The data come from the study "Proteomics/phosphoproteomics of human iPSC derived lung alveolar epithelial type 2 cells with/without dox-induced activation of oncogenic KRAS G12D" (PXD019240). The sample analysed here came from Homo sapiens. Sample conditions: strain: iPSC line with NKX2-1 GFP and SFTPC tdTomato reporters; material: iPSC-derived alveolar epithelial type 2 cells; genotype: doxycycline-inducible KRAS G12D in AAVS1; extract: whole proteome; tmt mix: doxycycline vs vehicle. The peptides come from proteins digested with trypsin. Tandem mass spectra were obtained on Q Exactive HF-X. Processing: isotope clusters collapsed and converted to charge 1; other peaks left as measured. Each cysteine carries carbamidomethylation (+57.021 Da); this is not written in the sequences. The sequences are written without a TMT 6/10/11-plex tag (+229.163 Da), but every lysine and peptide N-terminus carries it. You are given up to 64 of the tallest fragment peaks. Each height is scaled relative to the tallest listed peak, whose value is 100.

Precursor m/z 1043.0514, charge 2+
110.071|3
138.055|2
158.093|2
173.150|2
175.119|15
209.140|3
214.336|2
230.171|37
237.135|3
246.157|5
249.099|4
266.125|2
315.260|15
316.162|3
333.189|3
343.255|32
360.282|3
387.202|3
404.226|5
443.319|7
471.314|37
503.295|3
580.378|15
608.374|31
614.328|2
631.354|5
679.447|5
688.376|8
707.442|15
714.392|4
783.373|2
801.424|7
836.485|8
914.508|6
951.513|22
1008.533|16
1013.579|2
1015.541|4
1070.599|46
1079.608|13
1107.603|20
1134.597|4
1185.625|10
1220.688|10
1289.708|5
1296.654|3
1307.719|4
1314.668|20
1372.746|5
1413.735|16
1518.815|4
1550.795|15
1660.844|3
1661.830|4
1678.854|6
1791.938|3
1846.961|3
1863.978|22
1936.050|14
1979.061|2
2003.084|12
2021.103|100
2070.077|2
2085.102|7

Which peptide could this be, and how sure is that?
LQHVEDGVLSM(ox)QVASAR, probability 0.99

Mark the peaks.
y11-CH4SO	1070.599
tag ion	230.171
b2	471.314
b1	343.255
b3	608.374
b6	951.513
b8	1107.603
y13-CH4SO	1314.668
y14-CH4SO	1413.735
b7	1008.533
a1	315.260
y15-CH4SO	1550.795
y1	175.119
b4	707.442
a3	580.378
a8	1079.608
b9	1220.688
y12-CH4SO	1185.625
b5	836.485
precursor	2085.102
y8-CH4SO	801.424
a2	443.319
y9-CH4SO	914.508
y16-CH4SO	1678.854
y6	631.354
b10-H2O	1289.708
y4	404.226
y2	246.157
a4	679.447
b12-CH4SO	1518.815
b10	1307.719
y11	1134.597
y7-CH4SO	714.392
y3-NH3	316.162
imm(H)	110.071
int HV-CO	209.140
y3	333.189
y4-NH3	387.202
y5	503.295
int HV	237.135
int QH	266.125
y1-NH3	158.093
y6-NH3	614.328
y10-CH4SO	1013.579